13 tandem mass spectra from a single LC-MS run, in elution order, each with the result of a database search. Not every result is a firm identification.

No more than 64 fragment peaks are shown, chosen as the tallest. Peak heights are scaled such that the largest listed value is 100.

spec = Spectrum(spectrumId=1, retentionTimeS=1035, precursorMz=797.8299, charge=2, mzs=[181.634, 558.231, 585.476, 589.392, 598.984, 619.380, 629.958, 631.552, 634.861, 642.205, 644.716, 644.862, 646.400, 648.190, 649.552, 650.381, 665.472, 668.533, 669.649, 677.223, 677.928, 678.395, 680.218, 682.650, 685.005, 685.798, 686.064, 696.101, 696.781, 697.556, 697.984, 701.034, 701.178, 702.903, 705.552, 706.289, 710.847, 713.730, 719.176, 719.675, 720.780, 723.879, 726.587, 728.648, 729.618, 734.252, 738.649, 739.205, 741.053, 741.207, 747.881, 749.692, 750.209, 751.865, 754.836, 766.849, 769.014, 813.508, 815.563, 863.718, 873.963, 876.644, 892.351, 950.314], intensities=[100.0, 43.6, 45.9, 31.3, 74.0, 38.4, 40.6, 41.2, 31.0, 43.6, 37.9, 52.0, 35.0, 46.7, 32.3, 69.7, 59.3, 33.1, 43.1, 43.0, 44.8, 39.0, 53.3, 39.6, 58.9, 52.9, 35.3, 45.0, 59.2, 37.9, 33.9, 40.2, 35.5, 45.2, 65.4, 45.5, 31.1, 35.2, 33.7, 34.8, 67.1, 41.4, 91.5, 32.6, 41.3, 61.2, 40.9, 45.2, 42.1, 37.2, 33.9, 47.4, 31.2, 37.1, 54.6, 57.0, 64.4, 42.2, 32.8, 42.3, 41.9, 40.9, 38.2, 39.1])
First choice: no confident match

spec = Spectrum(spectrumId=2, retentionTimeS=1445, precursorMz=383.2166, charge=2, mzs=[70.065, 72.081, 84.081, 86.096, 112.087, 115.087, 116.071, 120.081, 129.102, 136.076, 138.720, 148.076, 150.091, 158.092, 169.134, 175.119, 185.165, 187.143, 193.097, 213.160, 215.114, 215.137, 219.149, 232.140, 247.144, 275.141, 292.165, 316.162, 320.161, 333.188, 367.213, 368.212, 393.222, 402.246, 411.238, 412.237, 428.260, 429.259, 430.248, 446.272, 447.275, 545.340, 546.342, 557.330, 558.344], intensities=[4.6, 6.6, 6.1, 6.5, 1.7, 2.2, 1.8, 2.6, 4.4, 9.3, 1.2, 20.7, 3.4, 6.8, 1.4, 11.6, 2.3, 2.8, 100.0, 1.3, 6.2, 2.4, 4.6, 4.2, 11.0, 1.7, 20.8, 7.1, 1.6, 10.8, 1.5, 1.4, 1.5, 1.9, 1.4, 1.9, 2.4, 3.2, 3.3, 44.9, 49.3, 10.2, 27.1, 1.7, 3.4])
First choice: no confident match

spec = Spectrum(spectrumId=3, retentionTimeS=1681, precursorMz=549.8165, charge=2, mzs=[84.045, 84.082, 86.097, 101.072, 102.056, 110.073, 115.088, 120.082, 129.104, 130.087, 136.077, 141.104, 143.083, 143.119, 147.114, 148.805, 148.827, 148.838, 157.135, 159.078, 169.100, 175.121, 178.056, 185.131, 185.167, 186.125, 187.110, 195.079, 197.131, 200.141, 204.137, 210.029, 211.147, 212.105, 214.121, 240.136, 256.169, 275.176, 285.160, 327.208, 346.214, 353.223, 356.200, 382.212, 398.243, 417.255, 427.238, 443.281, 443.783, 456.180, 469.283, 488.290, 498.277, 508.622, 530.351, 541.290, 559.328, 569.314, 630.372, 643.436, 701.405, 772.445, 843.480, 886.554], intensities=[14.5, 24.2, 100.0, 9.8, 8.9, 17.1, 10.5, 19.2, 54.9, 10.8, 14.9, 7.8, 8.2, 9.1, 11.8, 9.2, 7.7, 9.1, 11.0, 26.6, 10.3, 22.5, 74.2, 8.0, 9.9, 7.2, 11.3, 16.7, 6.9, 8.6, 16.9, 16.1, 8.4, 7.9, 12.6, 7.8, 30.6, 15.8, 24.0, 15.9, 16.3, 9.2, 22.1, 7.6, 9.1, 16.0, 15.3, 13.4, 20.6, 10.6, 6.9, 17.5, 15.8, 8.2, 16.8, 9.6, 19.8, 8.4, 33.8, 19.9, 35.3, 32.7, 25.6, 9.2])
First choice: ALAAELNQLR
Estimated confidence: weak, 45%
Next best: none of these - weak, 55%
Annotation: 84.045 imm(E-H2O) | 86.097 imm(L/I) | 101.072 imm(Q) | 102.056 imm(E) | 157.135 a2 | 175.121 y1 | 185.131 b2 | 256.169 b3 | 327.208 b4 | 356.200 int. LNQ | 469.283 int. LNQL | 772.445 y6 | 843.480 y7

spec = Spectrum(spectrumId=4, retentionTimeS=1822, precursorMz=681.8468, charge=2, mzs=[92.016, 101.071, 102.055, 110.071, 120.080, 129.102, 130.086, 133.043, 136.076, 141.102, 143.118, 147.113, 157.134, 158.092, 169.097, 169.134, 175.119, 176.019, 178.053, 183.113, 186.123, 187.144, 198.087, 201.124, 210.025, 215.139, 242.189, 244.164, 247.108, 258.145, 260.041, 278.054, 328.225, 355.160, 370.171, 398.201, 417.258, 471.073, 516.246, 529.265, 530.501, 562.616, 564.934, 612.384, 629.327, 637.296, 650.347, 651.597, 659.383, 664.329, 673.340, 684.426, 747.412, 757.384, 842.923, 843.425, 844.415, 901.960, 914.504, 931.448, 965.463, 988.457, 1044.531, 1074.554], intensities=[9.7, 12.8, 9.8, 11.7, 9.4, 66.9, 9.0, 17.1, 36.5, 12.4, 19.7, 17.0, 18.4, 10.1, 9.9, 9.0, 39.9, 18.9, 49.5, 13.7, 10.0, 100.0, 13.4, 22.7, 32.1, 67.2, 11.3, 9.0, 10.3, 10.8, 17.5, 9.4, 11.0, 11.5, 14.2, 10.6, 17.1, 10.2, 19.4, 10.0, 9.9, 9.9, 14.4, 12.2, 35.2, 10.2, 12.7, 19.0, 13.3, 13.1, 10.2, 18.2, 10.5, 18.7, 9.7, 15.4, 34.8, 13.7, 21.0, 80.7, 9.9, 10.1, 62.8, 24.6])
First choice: not identified

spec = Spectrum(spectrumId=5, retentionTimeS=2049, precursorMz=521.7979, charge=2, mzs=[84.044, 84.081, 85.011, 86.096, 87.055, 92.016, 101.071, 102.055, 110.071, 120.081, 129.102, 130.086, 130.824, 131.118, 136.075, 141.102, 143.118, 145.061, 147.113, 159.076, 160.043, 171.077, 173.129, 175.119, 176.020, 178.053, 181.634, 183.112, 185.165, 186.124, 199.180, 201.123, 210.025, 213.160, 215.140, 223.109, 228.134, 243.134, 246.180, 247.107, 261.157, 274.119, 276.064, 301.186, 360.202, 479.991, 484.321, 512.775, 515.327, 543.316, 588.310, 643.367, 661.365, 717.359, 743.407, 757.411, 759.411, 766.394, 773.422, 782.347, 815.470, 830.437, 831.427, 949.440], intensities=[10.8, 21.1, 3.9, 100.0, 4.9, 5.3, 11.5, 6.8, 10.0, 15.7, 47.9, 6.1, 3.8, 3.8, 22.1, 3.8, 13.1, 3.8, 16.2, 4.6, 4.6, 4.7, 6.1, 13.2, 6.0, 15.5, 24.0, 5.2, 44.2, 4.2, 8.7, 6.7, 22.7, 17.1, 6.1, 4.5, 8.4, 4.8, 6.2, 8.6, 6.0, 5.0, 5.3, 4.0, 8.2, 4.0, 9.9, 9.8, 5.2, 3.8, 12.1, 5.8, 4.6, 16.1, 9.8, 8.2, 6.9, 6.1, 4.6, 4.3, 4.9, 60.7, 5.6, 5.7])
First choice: VILEIDNAR
Estimated confidence: moderate, 75%
Next best: none of these - very weak, 25%
Annotation: 84.044 imm(E-H2O) | 86.096 imm(L/I) | 87.055 imm(N) | 102.055 imm(E) | 175.119 y1 | 185.165 a2 | 213.160 b2 | 360.202 y3 | 588.310 y5 | 717.359 y6 | 830.437 y7

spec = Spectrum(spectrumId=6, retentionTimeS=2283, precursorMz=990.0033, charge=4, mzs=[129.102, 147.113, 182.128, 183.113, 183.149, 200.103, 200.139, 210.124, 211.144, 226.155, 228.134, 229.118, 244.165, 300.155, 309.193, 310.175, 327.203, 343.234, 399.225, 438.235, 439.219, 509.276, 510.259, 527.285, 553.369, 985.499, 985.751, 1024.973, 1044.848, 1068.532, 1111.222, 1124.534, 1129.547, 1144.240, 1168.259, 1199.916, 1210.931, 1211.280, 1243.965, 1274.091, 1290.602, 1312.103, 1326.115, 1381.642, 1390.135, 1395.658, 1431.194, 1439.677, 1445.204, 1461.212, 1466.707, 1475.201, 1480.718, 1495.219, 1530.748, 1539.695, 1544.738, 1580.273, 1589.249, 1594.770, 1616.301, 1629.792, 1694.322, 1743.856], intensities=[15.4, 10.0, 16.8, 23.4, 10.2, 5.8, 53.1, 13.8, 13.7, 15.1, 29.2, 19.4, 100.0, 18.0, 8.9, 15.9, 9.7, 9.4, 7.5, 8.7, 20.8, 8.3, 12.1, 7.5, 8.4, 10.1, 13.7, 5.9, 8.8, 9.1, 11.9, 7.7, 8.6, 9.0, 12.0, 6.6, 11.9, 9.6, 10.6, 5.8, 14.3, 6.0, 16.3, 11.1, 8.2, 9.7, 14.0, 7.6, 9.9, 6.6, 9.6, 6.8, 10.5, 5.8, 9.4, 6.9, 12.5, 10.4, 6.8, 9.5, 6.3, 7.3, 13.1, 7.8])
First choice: QVVEAVQAPVQERPEAEEERDSLGPEQTSSQPLVPK
Estimated confidence: strong, 90%
Next best: nothing close
Annotation: 129.102 y1-H2O | 147.113 y1 | 183.149 int. PL-CO | 200.103 int. QA | 200.139 a2 | 210.124 b2-H2O | 211.144 int. PL | 226.155 y2-H2O | 228.134 b2 | 229.118 int. VE | 244.165 y2 | 300.155 int. VEA | 309.193 b3-H2O | 310.175 b3-NH3 | 327.203 b3 | 343.234 y3 | 399.225 int. VVEA | 438.235 b4-H2O | 439.219 b4-NH3 | 509.276 b5-H2O | 510.259 b5-NH3 | 527.285 b5 | 553.369 y5 | 985.499 parent-H2O++++ | 985.751 parent-NH3++++ | 1044.848 y28+++ | 1068.532 y29+++ | 1111.222 y30+++ | 1129.547 b20-NH3++ | 1144.240 y31+++ | 1210.931 y33+++ | 1243.965 y34+++ | 1629.792 b30-H2O++

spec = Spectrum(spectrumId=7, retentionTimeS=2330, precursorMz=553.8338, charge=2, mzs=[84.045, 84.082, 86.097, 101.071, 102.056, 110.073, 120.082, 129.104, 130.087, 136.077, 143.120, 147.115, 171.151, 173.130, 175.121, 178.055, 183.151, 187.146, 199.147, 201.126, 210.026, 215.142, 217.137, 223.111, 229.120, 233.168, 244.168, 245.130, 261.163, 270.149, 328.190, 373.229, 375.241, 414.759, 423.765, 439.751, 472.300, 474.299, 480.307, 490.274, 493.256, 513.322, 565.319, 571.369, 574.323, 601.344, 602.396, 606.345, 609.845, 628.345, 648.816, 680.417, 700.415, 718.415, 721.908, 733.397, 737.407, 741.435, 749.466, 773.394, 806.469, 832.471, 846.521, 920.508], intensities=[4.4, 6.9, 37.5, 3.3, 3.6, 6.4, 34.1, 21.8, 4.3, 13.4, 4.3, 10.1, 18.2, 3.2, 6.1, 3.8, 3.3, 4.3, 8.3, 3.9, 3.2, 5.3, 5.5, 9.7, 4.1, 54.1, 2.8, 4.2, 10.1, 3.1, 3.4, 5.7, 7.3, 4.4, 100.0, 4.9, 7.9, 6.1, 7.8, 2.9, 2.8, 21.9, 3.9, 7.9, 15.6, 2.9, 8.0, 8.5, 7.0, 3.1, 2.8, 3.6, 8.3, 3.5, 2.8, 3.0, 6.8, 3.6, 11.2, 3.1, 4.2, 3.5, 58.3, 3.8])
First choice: unknown

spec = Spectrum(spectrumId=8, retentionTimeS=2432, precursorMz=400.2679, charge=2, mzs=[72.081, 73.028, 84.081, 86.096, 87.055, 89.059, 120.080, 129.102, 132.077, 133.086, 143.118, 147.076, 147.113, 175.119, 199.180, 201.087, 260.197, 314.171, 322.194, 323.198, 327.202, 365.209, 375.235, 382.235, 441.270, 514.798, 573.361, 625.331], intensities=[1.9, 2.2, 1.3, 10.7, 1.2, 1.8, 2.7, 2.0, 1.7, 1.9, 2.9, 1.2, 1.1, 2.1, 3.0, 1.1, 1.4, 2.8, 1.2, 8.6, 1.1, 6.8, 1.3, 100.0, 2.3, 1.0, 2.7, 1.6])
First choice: AELILLK
Estimated confidence: weak, 45%
Next best: LLAEILK - very weak, 5%; LLAELIK - very weak, 5%; none of these - weak, 45%
Annotation for the first candidate: 84.081 imm(K-NH3) | 86.096 imm(L/I) | 129.102 y1-H2O | 147.113 y1 | 201.087 b2 | 260.197 y2 | 314.171 b3

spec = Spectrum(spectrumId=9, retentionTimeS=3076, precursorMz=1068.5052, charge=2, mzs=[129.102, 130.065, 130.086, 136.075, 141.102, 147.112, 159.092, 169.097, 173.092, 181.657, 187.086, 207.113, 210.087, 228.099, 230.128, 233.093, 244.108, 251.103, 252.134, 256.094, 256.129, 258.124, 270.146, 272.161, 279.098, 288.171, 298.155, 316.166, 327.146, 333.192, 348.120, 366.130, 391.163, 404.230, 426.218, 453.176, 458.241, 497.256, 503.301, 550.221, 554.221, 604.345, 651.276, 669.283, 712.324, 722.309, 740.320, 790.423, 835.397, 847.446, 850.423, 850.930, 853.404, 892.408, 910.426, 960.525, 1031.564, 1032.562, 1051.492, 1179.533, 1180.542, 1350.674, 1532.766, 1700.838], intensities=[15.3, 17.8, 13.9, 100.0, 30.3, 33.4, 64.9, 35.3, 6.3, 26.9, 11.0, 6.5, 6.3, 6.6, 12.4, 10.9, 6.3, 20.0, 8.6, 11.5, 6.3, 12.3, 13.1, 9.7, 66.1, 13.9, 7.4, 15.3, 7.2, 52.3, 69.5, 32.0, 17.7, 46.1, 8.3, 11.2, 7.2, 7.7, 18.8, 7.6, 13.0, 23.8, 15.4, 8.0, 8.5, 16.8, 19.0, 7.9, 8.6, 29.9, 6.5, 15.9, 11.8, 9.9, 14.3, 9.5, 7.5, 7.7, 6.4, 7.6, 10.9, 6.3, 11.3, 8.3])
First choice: no confident match

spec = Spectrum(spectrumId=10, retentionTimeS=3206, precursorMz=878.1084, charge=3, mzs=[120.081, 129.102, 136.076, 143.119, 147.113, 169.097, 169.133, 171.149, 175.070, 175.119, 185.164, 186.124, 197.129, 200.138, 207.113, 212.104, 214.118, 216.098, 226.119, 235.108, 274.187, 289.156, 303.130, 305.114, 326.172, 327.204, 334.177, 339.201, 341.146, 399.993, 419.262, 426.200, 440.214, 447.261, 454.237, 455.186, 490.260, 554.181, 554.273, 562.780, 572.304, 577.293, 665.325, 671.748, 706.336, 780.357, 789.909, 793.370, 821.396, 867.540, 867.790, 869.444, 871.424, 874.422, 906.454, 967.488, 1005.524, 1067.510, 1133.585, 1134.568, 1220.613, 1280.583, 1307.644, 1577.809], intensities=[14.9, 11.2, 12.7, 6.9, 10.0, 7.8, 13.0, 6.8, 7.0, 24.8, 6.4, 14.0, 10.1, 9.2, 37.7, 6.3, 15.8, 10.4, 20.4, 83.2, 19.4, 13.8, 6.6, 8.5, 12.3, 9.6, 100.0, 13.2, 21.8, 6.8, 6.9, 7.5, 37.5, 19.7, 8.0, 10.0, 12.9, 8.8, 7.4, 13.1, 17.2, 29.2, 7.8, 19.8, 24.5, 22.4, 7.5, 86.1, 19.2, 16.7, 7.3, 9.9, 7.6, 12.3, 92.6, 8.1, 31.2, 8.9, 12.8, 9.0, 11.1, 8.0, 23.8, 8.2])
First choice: SFVLPVENPQDVSSQVISESSEVR
Estimated confidence: very strong, 99%
Next best: nothing close
Annotation: 120.081 imm(F) | 169.133 int. PV-CO | 175.070 int. SS | 175.119 y1 | 197.129 int. PV | 207.113 a2 | 212.104 int. NP | 216.098 int. SQ | 226.119 int. PQ | 235.108 b2 | 274.187 y2 | 303.130 int. SSQ | 326.172 int. PVE | 334.177 b3 | 341.146 int. ENP | 440.214 int. PVEN | 447.261 b4 | 455.186 int. NPQD | 490.260 y4 | 577.293 y5 | 665.325 int. PVENPQ | 706.336 y6 | 793.370 y7 | 869.444 b8-NH3 | 906.454 y8 | 1005.524 y9 | 1133.585 y10 | 1220.613 y11 | 1307.644 y12

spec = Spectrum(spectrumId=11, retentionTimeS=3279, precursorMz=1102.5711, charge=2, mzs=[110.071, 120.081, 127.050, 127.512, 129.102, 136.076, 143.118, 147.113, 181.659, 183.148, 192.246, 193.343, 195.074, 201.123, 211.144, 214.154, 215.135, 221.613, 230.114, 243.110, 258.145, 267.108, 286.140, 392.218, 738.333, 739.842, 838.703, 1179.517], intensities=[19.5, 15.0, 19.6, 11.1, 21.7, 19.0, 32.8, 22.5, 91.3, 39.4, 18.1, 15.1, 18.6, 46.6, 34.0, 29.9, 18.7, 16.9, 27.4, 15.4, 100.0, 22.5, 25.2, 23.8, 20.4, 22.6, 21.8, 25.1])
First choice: unknown

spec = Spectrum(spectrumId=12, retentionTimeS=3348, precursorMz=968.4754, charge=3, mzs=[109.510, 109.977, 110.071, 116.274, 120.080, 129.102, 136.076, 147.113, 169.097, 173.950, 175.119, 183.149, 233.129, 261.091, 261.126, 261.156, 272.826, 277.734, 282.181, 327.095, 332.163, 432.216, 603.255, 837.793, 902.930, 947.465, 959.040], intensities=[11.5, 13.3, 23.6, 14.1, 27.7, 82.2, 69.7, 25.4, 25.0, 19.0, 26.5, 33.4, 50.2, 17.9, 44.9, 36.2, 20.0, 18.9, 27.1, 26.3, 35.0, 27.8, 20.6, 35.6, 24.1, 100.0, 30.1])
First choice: unknown

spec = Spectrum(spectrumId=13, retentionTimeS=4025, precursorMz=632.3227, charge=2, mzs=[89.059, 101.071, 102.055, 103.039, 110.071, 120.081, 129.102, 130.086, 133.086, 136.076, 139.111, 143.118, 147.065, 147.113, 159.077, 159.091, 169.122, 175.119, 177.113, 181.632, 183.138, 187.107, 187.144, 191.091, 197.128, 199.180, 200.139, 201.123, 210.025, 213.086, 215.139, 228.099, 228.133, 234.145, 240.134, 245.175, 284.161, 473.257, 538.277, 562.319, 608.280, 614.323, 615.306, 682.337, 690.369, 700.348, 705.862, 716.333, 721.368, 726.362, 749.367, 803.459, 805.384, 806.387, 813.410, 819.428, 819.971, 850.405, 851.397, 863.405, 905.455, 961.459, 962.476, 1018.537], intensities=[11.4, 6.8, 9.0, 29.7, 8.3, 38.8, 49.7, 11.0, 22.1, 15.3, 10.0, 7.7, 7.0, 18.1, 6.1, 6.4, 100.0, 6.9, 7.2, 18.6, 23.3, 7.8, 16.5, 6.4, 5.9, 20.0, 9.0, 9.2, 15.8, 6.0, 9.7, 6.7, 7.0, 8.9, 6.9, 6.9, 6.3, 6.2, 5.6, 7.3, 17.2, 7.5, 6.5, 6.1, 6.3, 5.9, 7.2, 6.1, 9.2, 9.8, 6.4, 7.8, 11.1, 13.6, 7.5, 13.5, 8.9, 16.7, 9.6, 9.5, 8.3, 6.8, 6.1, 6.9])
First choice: unknown

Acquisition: The sample comes from Mus musculus. Conditions of this sample: material: keratinocytes; genotype: Cre-inducible TurboID-MAP3K1 transgenic. The proteins were cleaved with trypsin. MS instrument: Orbitrap Eclipse | fragmentation: HCD.